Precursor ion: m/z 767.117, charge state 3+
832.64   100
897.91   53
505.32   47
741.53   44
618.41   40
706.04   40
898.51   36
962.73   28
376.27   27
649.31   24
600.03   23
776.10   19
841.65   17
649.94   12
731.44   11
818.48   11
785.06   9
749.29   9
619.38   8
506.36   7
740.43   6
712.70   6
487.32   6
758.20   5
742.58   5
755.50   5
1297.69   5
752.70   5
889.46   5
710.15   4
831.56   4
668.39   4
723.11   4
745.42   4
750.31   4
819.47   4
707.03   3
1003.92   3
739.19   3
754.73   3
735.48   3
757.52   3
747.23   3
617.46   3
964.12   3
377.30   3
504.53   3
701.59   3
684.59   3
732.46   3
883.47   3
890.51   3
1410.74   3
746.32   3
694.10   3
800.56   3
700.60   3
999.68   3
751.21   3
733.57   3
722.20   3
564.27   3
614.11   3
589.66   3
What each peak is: y1 (376.27) | y2 (505.32) | y3 (618.41) | y4 (731.44) | y5 (818.48) | b6 (883.47) | b8++ (564.27) | b9++ (600.03) | b10 (1297.69) | b10++ (649.31) | b11 (1410.74) | b11++ (706.04) | b12++ (741.53) | b13++ (785.06) | b14++ (841.65) | b15++ (897.91) | b16++ (962.73) | y2-H2O (487.32) | y5-H2O (800.56) | b13-H2O++ (776.10) | b14-H2O++ (832.64) | y1 isotope (377.30) | y2 isotope (506.36) | y3 isotope (619.38) | y5 isotope (819.47)
Peptide matches:
- [TMT6plex]-SLNPIEDEAVIASLLEK[TMT6plex] - 0.99
Modifications: a TMT 6/10/11-plex tag on the N-terminus and a TMT 6/10/11-plex tag on K17
Chemical formula: C97[13C]8H177N21[15N]2O33
Theoretical neutral mass: 2298.3088 Da
Backbone bonds with an ion: 10 of 16
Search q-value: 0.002
Protein's organism: Homo sapiens
Cleavage: one end was not made by the enzyme

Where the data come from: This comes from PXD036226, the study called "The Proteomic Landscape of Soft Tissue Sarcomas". The biological material was derived from Homo sapiens. The sample: material: formalin-fixed paraffin-embedded tumour tissue; clinical group: soft tissue sarcoma; mixed: 10 sarcoma patient samples plus pooled reference; fraction: high-pH fraction 05. The digest was prepared with trypsin. How were the spectra acquired? On Orbitrap Fusion Lumos, using CID. Fragment m/z values are accurate only to about 0.5.